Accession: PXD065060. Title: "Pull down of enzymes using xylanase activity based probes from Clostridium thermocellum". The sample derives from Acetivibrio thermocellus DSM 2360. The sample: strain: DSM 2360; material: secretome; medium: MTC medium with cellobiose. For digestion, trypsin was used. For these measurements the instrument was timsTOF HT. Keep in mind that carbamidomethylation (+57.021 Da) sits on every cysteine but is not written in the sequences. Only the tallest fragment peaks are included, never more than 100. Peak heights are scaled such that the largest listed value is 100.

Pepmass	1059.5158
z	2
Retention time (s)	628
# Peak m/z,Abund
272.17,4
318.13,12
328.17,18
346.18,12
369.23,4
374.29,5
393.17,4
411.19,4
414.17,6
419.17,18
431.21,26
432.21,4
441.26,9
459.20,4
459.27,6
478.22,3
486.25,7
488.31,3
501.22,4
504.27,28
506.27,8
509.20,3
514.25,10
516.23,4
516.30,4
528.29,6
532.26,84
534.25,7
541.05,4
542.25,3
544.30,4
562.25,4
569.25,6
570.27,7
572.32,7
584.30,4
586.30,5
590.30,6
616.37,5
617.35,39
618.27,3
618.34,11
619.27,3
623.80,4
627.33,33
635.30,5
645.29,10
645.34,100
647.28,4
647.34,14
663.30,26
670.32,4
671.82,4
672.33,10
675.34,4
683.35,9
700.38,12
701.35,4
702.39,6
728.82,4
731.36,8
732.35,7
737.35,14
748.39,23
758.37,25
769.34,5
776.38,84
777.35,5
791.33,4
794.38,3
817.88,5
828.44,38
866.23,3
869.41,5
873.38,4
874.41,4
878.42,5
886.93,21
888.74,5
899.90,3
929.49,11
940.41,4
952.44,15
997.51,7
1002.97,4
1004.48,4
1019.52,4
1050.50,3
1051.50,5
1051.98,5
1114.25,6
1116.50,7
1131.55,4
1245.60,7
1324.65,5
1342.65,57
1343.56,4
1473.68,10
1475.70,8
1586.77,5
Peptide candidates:
* LTMWIMPNSDTPDQDLLK | 0.99
PTMs: none; Molecular formula: C93H148N22O30S2; Monoisotopic mass: 2117.0173 Da; Share of listed intensity explained: 65%; Backbone bonds with an ion: 12 of 17; Organism: Acetivibrio thermocellus; Order not shown by the fragments: S9-D10, P12-D13, D15-K18
Peak labels: b(5)+ = 645.34; b(4)+ = 532.26; b(6)+ = 776.38; y(12)+ = 1342.65; a(5)+ = 617.35; y(7)+ = 828.44; b(5)-H2O+ = 627.33; a(4)+ = 504.27; internal MWI = 431.21; b(6)-H2O+ = 758.37; a(6)+ = 748.39; y(15)++ = 886.93; b(3)-H2O+ = 328.17; internal TMW = 419.17; y(16)++ = 952.44; y(13)++ = 737.35; b(3)+ = 346.18; internal MW = 318.13; y(8)+ = 929.49; b(4)-H2O+ = 514.25; y(13)+ = 1473.68; y(11)+ = 1245.60; y(5)+ = 616.37; y(15)-NH3++ = 878.42; y(14)+ = 1586.77; y(12)-H2O+ = 1324.65; internal MWIM = 562.25; y(12)++ = 671.82; y(10)+ = 1131.55; y(13)-NH3++ = 728.82; y(17)++ = 1002.97; y(4)+ = 488.31; p-H2O++ = 1050.50